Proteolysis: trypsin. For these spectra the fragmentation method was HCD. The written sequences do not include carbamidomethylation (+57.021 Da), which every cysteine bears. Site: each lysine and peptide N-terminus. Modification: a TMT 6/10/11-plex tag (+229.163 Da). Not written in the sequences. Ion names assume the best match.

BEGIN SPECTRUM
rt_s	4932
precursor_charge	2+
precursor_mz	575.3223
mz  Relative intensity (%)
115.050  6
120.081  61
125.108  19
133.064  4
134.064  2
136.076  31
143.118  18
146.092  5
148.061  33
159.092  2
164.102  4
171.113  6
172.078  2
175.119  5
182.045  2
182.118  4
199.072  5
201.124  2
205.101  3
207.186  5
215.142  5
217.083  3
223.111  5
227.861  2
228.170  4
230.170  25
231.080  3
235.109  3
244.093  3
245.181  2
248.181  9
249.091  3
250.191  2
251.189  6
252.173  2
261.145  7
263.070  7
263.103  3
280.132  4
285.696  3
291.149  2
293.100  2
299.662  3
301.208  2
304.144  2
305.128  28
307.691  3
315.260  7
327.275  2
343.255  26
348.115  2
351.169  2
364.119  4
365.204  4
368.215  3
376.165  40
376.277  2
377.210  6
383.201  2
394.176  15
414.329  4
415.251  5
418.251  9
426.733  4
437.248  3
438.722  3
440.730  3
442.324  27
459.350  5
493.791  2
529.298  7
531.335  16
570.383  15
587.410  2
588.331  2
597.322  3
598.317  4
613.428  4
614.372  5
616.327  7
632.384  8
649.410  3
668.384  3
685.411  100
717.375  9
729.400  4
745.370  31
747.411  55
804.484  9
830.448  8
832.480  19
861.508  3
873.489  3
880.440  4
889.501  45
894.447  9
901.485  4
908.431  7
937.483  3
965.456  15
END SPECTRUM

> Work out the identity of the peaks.
- y_1, 148.061
- y_2, 261.145
- b_1, 343.255
- b_2, 442.324
- b_3, 570.383
- b_4, 685.411
- b_5, 832.480
- b_6, 889.501
- b_4-NH3, 668.384
- a_1, 315.260
- a_2, 414.329
- a_5, 804.484
- a_6, 861.508
- imm. F, 120.081
- whole tag, 230.170

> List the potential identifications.
LVQDFGLE - 99%

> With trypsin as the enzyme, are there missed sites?
Count: 0.

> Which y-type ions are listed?
y1 and y2.

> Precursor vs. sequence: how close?
The computed m/z is 575.3213; the error is therefore +1.8 ppm.